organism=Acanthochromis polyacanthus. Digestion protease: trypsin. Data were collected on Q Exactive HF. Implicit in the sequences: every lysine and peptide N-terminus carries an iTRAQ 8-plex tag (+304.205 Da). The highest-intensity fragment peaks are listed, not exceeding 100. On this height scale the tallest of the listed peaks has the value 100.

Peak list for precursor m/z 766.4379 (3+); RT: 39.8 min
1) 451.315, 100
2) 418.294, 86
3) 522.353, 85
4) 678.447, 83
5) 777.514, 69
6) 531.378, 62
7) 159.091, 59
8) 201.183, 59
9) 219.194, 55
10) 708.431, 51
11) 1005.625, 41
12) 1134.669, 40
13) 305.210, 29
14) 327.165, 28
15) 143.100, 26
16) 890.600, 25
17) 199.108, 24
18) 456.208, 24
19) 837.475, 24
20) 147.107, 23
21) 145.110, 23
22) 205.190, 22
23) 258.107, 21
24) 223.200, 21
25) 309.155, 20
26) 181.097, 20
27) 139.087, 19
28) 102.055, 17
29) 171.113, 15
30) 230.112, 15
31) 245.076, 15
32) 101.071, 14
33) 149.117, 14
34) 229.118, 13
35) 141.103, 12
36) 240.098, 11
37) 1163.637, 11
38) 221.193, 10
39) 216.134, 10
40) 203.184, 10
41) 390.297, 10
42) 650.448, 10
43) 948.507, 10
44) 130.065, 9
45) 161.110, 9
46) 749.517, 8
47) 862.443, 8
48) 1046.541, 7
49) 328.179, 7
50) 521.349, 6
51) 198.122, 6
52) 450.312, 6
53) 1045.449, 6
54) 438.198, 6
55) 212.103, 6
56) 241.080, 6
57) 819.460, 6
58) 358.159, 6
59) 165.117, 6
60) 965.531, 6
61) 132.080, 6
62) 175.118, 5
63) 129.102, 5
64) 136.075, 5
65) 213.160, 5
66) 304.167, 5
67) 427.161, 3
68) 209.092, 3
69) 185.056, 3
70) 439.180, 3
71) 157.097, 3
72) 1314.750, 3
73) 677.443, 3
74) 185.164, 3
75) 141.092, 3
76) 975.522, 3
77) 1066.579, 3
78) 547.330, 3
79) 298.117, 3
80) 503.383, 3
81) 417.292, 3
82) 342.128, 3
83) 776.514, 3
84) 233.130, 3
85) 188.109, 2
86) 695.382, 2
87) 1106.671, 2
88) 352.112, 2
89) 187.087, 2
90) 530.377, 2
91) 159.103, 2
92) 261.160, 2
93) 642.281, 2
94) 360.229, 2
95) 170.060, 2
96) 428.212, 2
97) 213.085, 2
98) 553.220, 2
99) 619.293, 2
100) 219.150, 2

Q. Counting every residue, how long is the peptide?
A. Peptide length = 14 residues.

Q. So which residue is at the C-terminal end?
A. Lysine, i.e. K.

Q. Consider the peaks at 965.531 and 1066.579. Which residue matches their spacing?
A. Here the gap is 101.048, a match for threonine (T) with its residue mass of 101.048.

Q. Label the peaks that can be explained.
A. y1+ +K 451.315; y2+ +A 522.353; y3+ +W 708.431; y4+ +E 837.475; y5+ +Q 965.531; y6+ +T 1066.579; y7+ +P 1163.637; b1+ +I 418.294; b2+ +L 531.378; b3+ +F 678.447; b4+ +V 777.514; b5+ +I 890.600; b6+ +D 1005.625; b7+ +E 1134.669; y4-H2O+ 819.460; y5-NH3+ 948.507; b9-H2O+ 1314.750; a1+ 390.297; a2+ 503.383; a3+ 650.448; a4+ 749.517; a7+ 1106.671; int. PT-CO 171.113; int. PT-H2O 181.097; int. VI-CO 185.164; int. PT 199.108; int. TQ-H2O 212.103; int. VI 213.160; int. ID 229.118; int. TQ 230.112; int. QE-H2O 240.098; int. DE 245.076; int. QE 258.107; int. LF 261.160; int. PTQ-H2O 309.155; int. PTQ 327.165; int. DEP 342.128; int. IDE 358.159; int. LFV 360.229; int. EPTQ 456.208; int. PTQEW 642.281; imm Q 101.071; imm E 102.055; imm W 159.091; intact tag 305.210

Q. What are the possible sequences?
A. ILFVIDEPTQEWAK - 99%